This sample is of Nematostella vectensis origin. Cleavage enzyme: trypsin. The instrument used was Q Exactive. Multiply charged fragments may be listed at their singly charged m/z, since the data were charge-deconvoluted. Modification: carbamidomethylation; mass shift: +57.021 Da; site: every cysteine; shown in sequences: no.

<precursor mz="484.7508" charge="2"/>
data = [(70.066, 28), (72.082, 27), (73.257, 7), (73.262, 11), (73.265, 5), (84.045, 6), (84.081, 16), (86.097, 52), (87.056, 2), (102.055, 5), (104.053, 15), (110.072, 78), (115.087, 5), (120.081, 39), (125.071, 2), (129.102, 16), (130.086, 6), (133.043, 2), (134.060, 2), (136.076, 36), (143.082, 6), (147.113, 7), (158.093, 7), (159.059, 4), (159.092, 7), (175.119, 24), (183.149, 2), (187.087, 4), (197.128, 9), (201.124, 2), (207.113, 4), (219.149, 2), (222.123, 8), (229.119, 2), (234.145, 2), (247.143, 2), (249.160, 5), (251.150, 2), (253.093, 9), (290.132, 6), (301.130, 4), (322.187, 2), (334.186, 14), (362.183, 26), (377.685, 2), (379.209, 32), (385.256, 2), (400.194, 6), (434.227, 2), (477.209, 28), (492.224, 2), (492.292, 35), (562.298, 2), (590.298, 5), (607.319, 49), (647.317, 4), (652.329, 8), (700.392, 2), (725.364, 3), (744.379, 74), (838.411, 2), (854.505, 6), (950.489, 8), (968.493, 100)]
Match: (pyro)-QLHDLGFR
Est. probability: 0.99
Also possible: n/a
Modifications: cyclisation to pyroglutamate on the N-terminus | Elemental formula: C44H65N13O12 | Calculated monoisotopic mass: 967.4876 Da | Mass error: -0.5 ppm | From protein: Bifunctional purine biosynthesis protein ATIC (NEMVEDRAFT_v1g170139, A7SFU6) | Protein's organism: Nematostella vectensis | Observed mass: 967.487 Da | Order taken from the database: Q1-L2
Matched peaks:
ion	m/z
y1+	175.12
y2+	322.19
y3+	379.21
y4+	492.29
y5+	607.32
y6+	744.38
b3+	362.18
b4+	477.21
b5+	590.30
b6+	647.32
y1-NH3+	158.09
b2-H2O+	207.11
a1+	84.05
a2+	197.13
a3+	334.19
a5+	562.30
parent+	968.49
int DL-CO	201.12
int DL	229.12
int LH	251.15
int HD	253.09
imm(L/I)	86.10
imm(H)	110.07
imm(F)	120.08